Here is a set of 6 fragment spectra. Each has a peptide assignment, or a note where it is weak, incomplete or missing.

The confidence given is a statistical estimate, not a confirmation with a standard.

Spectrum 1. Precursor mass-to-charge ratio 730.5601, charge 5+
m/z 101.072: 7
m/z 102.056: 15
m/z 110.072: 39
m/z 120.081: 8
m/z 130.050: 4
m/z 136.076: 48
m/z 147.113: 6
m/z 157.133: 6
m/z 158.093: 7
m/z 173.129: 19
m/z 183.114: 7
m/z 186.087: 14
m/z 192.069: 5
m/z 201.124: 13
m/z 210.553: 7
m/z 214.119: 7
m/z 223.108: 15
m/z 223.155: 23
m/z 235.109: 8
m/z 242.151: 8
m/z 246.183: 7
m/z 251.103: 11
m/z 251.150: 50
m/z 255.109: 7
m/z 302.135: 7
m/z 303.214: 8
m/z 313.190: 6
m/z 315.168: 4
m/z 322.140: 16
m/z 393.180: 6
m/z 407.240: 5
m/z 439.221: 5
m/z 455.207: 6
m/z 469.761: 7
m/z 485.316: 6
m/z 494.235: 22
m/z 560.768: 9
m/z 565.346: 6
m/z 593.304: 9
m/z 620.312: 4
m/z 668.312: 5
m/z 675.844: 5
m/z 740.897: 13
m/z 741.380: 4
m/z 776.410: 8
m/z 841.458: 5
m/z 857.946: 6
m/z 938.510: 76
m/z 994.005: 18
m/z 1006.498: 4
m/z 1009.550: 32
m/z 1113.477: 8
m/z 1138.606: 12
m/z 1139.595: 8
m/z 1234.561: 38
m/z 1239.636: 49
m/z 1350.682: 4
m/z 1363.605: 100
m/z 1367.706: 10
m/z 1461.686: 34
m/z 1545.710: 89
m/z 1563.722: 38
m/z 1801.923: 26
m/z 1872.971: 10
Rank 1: HLGADVHFENNEVTVNASYALQTEAPFEYVRK
Estimated confidence: firm
Next best: none
Mods: none | Molecular formula: C163H242N44O52 | Monoisotopic mass: 3647.7645 Da | Mass error: -0.1 ppm | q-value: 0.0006 | Organism: Bacillus subtilis | Observed mass: 3647.764 Da | Residues whose order the peaks leave open: H1-L2, G3-D5, H7-F8, E9-N10, V13-T14, F27-E28, Y29-V30
Assigned peaks:
m/z 101.072: 7 imm. Q
m/z 102.056: 15 imm. E
m/z 110.072: 39 imm. H
m/z 120.081: 8 imm. F
m/z 130.050: 4 unknown
m/z 136.076: 48 imm. Y
m/z 147.113: 6 y1
m/z 157.133: 6 unknown
m/z 158.093: 7 internal NA-CO
m/z 173.129: 19 internal VT-CO
m/z 183.114: 7 internal VT-H2O
m/z 186.087: 14 internal NA
m/z 192.069: 5 unknown
m/z 201.124: 13 internal VT
m/z 210.553: 7 unknown
m/z 214.119: 7 internal VN
m/z 223.108: 15 internal SY-CO
m/z 223.155: 23 a2
m/z 235.109: 8 internal YA
m/z 242.151: 8 internal LQ
m/z 246.183: 7 unknown
m/z 251.103: 11 internal SY
m/z 251.150: 50 b2
m/z 255.109: 7 unknown
m/z 302.135: 7 internal TEA
m/z 303.214: 8 y2
m/z 313.190: 6 internal ALQ
m/z 315.168: 4 internal TVN
m/z 322.140: 16 internal ASY
m/z 393.180: 6 internal ASYA
m/z 407.240: 5 unknown
m/z 439.221: 5 b8++
m/z 455.207: 6 b12+++
m/z 469.761: 7 y7++
m/z 485.316: 6 unknown
m/z 494.235: 22 b5
m/z 560.768: 9 b10++
m/z 565.346: 6 y4
m/z 593.304: 9 b6
m/z 620.312: 4 unknown
m/z 668.312: 5 unknown
m/z 675.844: 5 y11-NH3++
m/z 740.897: 13 y12++
m/z 741.380: 4 unknown
m/z 776.410: 8 y13++
m/z 841.458: 5 y6
m/z 857.946: 6 y14++
m/z 938.510: 76 y7
m/z 994.005: 18 y17++
m/z 1006.498: 4 unknown
m/z 1009.550: 32 y8
m/z 1113.477: 8 unknown
m/z 1138.606: 12 y9
m/z 1139.595: 8 unknown
m/z 1234.561: 38 b11
m/z 1239.636: 49 y10
m/z 1350.682: 4 y11-NH3
m/z 1363.605: 100 b12
m/z 1367.706: 10 y11
m/z 1461.686: 34 unknown
m/z 1545.710: 89 b14-H2O
m/z 1563.722: 38 b14
m/z 1801.923: 26 y15
m/z 1872.971: 10 y16

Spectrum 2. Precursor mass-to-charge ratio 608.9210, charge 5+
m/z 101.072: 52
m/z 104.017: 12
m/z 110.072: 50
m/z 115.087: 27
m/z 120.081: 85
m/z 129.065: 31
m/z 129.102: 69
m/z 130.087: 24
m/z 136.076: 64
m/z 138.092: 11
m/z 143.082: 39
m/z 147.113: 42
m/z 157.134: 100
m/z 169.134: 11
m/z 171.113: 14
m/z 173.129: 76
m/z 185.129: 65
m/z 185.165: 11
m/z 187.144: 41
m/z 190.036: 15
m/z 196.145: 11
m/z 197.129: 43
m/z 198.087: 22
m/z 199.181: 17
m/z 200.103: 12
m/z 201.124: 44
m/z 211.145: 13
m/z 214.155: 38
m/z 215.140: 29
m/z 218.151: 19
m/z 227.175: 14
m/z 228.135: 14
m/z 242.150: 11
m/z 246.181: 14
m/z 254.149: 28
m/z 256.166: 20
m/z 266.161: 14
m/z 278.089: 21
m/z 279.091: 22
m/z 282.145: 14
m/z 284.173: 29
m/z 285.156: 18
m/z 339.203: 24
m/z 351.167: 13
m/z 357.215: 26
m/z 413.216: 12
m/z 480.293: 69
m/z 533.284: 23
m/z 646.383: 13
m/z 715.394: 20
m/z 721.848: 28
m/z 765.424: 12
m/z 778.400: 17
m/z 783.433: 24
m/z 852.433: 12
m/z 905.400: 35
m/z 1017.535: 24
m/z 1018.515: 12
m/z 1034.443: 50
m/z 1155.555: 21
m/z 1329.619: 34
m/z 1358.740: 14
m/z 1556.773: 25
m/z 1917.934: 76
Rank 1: AALTLGAQGVQIGSAFLIC[+71.0371]HESNAHPVHK
Estimated confidence: good
Next best: none
Organism: Bacillus subtilis | Observed mass: 3039.569 Da
Assigned peaks:
m/z 101.072: 52 imm. Q
m/z 104.017: 12 unknown
m/z 110.072: 50 imm. H
m/z 115.087: 27 a2
m/z 120.081: 85 imm. F
m/z 129.065: 31 unknown
m/z 129.102: 69 y1-H2O
m/z 130.087: 24 y1-NH3
m/z 136.076: 64 unknown
m/z 138.092: 11 unknown
m/z 143.082: 39 b2
m/z 147.113: 42 y1
m/z 157.134: 100 unknown
m/z 169.134: 11 unknown
m/z 171.113: 14 unknown
m/z 173.129: 76 unknown
m/z 185.129: 65 unknown
m/z 185.165: 11 unknown
m/z 187.144: 41 unknown
m/z 190.036: 15 unknown
m/z 196.145: 11 unknown
m/z 197.129: 43 unknown
m/z 198.087: 22 unknown
m/z 199.181: 17 unknown
m/z 200.103: 12 unknown
m/z 201.124: 44 unknown
m/z 211.145: 13 unknown
m/z 214.155: 38 unknown
m/z 215.140: 29 unknown
m/z 218.151: 19 unknown
m/z 227.175: 14 unknown
m/z 228.135: 14 unknown
m/z 242.150: 11 internal LGA
m/z 246.181: 14 unknown
m/z 254.149: 28 unknown
m/z 256.166: 20 b3
m/z 266.161: 14 y2-H2O
m/z 278.089: 21 unknown
m/z 279.091: 22 unknown
m/z 282.145: 14 unknown
m/z 284.173: 29 y2
m/z 285.156: 18 internal QGV
m/z 339.203: 24 b4-H2O
m/z 351.167: 13 unknown
m/z 357.215: 26 b4
m/z 413.216: 12 internal QGVQ
m/z 480.293: 69 y4
m/z 533.284: 23 unknown
m/z 646.383: 13 unknown
m/z 715.394: 20 unknown
m/z 721.848: 28 y12++
m/z 765.424: 12 b9-H2O
m/z 778.400: 17 y13++
m/z 783.433: 24 b9
m/z 852.433: 12 unknown
m/z 905.400: 35 unknown
m/z 1017.535: 24 unknown
m/z 1018.515: 12 y9
m/z 1034.443: 50 unknown
m/z 1155.555: 21 y10
m/z 1329.619: 34 y11
m/z 1358.740: 14 unknown
m/z 1556.773: 25 unknown
m/z 1917.934: 76 y17

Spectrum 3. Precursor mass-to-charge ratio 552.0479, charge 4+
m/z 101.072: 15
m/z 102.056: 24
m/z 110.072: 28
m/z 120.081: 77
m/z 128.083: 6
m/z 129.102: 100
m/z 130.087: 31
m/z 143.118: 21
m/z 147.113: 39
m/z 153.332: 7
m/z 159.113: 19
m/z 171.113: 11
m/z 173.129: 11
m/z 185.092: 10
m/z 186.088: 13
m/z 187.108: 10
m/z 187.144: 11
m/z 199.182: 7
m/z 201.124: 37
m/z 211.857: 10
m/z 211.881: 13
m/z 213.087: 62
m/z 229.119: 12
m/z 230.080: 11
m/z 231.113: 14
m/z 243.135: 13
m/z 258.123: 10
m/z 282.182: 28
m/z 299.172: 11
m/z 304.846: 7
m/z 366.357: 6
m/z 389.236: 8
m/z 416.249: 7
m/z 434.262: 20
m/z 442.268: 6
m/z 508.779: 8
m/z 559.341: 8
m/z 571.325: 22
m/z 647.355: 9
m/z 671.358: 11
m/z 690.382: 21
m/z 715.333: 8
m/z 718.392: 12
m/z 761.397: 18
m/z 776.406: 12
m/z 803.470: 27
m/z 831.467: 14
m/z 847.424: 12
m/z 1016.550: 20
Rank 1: QFFKLEAPDIGQLFHSSLK
Estimated confidence: good
Next best: none
Mods: none | Molecular formula: C104H157N25O28 | Monoisotopic mass: 2204.1630 Da | Mass error: -0.2 ppm | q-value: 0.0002 | Organism: Bacillus subtilis | Observed mass: 2204.162 Da | Residues whose order the peaks leave open: Q1-A7, P8-I10, G11-Q12, S16-L18
Assigned peaks:
m/z 101.072: 15 a1
m/z 102.056: 24 imm. E
m/z 110.072: 28 imm. H
m/z 120.081: 77 imm. F
m/z 128.083: 6 unknown
m/z 129.102: 100 y1-H2O
m/z 130.087: 31 y1-NH3
m/z 143.118: 21 unknown
m/z 147.113: 39 y1
m/z 153.332: 7 unknown
m/z 159.113: 19 unknown
m/z 171.113: 11 unknown
m/z 173.129: 11 unknown
m/z 185.092: 10 unknown
m/z 186.088: 13 unknown
m/z 187.108: 10 unknown
m/z 187.144: 11 unknown
m/z 199.182: 7 unknown
m/z 201.124: 37 unknown
m/z 211.857: 10 unknown
m/z 211.881: 13 unknown
m/z 213.087: 62 unknown
m/z 229.119: 12 unknown
m/z 230.080: 11 unknown
m/z 231.113: 14 unknown
m/z 243.135: 13 unknown
m/z 258.123: 10 b2-H2O
m/z 282.182: 28 unknown
m/z 299.172: 11 internal IGQ
m/z 304.846: 7 unknown
m/z 366.357: 6 unknown
m/z 389.236: 8 unknown
m/z 416.249: 7 y4-H2O
m/z 434.262: 20 y4
m/z 442.268: 6 internal KLEA
m/z 508.779: 8 y9++
m/z 559.341: 8 unknown
m/z 571.325: 22 y5
m/z 647.355: 9 b5-NH3
m/z 671.358: 11 y12++
m/z 690.382: 21 unknown
m/z 715.333: 8 unknown
m/z 718.392: 12 y6
m/z 761.397: 18 unknown
m/z 776.406: 12 b6-NH3
m/z 803.470: 27 unknown
m/z 831.467: 14 y7
m/z 847.424: 12 b7-NH3
m/z 1016.550: 20 y9

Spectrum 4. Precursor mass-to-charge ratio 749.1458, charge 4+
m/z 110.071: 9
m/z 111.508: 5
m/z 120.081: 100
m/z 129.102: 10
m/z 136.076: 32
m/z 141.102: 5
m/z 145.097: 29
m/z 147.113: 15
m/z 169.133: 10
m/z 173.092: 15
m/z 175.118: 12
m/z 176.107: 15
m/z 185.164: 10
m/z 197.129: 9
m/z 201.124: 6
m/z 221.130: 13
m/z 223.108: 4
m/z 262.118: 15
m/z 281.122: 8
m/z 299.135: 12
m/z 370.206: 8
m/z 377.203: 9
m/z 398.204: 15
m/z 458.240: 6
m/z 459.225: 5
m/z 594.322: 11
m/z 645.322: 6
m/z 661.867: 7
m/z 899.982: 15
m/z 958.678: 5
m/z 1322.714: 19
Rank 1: TAPSNVPVFNPAFDITPHDLISGIITEK
Estimated confidence: tentative
Next best: none
Observed mass: 2992.554 Da
Assigned peaks:
m/z 110.071: 9 imm. H
m/z 111.508: 5 unknown
m/z 120.081: 100 imm. F
m/z 129.102: 10 y1-H2O
m/z 136.076: 32 unknown
m/z 141.102: 5 unknown
m/z 145.097: 29 a2
m/z 147.113: 15 y1
m/z 169.133: 10 internal VP-CO
m/z 173.092: 15 b2
m/z 175.118: 12 unknown
m/z 176.107: 15 unknown
m/z 185.164: 10 unknown
m/z 197.129: 9 internal VP
m/z 201.124: 6 internal IS
m/z 221.130: 13 unknown
m/z 223.108: 4 unknown
m/z 262.118: 15 internal FN
m/z 281.122: 8 internal PSN-H2O
m/z 299.135: 12 internal PSN
m/z 370.206: 8 unknown
m/z 377.203: 9 y3
m/z 398.204: 15 internal PSNV
m/z 458.240: 6 internal PVFN
m/z 459.225: 5 unknown
m/z 594.322: 11 internal PSNVPV
m/z 645.322: 6 internal PAFDIT
m/z 661.867: 7 y12++
m/z 899.982: 15 y16++
m/z 958.678: 5 unknown
m/z 1322.714: 19 y12

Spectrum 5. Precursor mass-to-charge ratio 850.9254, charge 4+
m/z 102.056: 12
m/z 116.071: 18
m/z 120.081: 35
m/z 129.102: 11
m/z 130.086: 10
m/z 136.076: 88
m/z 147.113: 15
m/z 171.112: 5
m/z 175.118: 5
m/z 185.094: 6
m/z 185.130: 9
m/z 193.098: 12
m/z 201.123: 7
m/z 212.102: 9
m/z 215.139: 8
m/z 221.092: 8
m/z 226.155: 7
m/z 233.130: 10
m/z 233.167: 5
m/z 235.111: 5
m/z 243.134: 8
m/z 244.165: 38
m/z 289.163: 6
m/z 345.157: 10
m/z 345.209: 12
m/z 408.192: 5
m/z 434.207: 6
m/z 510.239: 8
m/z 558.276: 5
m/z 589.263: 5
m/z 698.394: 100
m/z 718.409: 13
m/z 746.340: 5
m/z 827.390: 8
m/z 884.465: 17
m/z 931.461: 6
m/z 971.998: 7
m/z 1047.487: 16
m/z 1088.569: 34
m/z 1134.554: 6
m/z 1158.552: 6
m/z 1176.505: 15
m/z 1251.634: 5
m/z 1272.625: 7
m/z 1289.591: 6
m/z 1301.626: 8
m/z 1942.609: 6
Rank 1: EDERSPLGYELAVTDIEVIHEATDYPITPK
Estimated confidence: good
Next best: none
Mods: none | Molecular formula: C151H234N36O53 | Monoisotopic mass: 3399.6722 Da | Mass error: +0.1 ppm | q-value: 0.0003 | Organism: Bacillus subtilis | Observed mass: 3399.672 Da | Residues whose order the peaks leave open: E1-L7, G8-Y9, A12-H20, E21-D24, Y25-I27
Assigned peaks:
m/z 102.056: 12 a1
m/z 116.071: 18 unknown
m/z 120.081: 35 unknown
m/z 129.102: 11 y1-H2O
m/z 130.086: 10 y1-NH3
m/z 136.076: 88 imm. Y
m/z 147.113: 15 y1
m/z 171.112: 5 unknown
m/z 175.118: 5 unknown
m/z 185.094: 6 unknown
m/z 185.130: 9 unknown
m/z 193.098: 12 unknown
m/z 201.123: 7 unknown
m/z 212.102: 9 unknown
m/z 215.139: 8 unknown
m/z 221.092: 8 unknown
m/z 226.155: 7 y2-H2O
m/z 233.130: 10 unknown
m/z 233.167: 5 unknown
m/z 235.111: 5 unknown
m/z 243.134: 8 unknown
m/z 244.165: 38 y2
m/z 289.163: 6 unknown
m/z 345.157: 10 unknown
m/z 345.209: 12 y3
m/z 408.192: 5 unknown
m/z 434.207: 6 unknown
m/z 510.239: 8 unknown
m/z 558.276: 5 unknown
m/z 589.263: 5 unknown
m/z 698.394: 100 unknown
m/z 718.409: 13 y6
m/z 746.340: 5 unknown
m/z 827.390: 8 b7
m/z 884.465: 17 unknown
m/z 931.461: 6 unknown
m/z 971.998: 7 unknown
m/z 1047.487: 16 b9
m/z 1088.569: 34 unknown
m/z 1134.554: 6 y10
m/z 1158.552: 6 unknown
m/z 1176.505: 15 b10
m/z 1251.634: 5 unknown
m/z 1272.625: 7 unknown
m/z 1289.591: 6 b11
m/z 1301.626: 8 unknown
m/z 1942.609: 6 unknown

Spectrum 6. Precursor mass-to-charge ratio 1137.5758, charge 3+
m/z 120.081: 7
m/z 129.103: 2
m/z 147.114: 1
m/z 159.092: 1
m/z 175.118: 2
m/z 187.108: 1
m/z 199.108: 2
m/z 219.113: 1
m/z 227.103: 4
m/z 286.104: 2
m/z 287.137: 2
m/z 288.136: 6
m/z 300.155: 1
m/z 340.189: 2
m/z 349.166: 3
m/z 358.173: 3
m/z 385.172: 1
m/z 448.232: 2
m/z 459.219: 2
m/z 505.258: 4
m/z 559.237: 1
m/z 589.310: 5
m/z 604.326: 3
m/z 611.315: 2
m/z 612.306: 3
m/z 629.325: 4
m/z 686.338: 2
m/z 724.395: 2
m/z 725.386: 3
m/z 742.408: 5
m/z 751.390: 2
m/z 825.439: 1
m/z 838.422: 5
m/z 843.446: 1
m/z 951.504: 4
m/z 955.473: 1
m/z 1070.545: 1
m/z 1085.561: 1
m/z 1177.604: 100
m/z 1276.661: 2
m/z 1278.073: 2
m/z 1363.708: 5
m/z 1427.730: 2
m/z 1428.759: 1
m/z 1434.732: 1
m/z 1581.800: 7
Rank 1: ATNATGLITELDQVTDSVFASVPELSFVGVC[+71.0371]R
Estimated confidence: good
Next best: none
Organism: Bacillus subtilis | Observed mass: 3409.706 Da
Assigned peaks:
m/z 120.081: 7 imm. F
m/z 129.103: 2 unknown
m/z 147.114: 1 unknown
m/z 159.092: 1 unknown
m/z 175.118: 2 y1
m/z 187.108: 1 internal SV
m/z 199.108: 2 internal PE-CO
m/z 219.113: 1 internal FA
m/z 227.103: 4 internal PE
m/z 286.104: 2 unknown
m/z 287.137: 2 b3
m/z 288.136: 6 unknown
m/z 300.155: 1 unknown
m/z 340.189: 2 internal PEL
m/z 349.166: 3 y2
m/z 358.173: 3 b4
m/z 385.172: 1 unknown
m/z 448.232: 2 y3
m/z 459.219: 2 b5
m/z 505.258: 4 y4
m/z 559.237: 1 unknown
m/z 589.310: 5 y10++
m/z 604.326: 3 y5
m/z 611.315: 2 b7-H2O
m/z 612.306: 3 b7-NH3
m/z 629.325: 4 b7
m/z 686.338: 2 unknown
m/z 724.395: 2 b8-H2O
m/z 725.386: 3 b8-NH3
m/z 742.408: 5 b8
m/z 751.390: 2 y6
m/z 825.439: 1 b9-H2O
m/z 838.422: 5 y7
m/z 843.446: 1 b9
m/z 951.504: 4 y8
m/z 955.473: 1 b10-NH3
m/z 1070.545: 1 unknown
m/z 1085.561: 1 unknown
m/z 1177.604: 100 y10
m/z 1276.661: 2 y11
m/z 1278.073: 2 unknown
m/z 1363.708: 5 y12
m/z 1427.730: 2 b14
m/z 1428.759: 1 unknown
m/z 1434.732: 1 y13
m/z 1581.800: 7 y14

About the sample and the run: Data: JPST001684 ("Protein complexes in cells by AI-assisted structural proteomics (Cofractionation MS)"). The sample was sourced from Bacillus subtilis subsp. subtilis str. 168. enzyme=trypsin. Spectra from Q Exactive.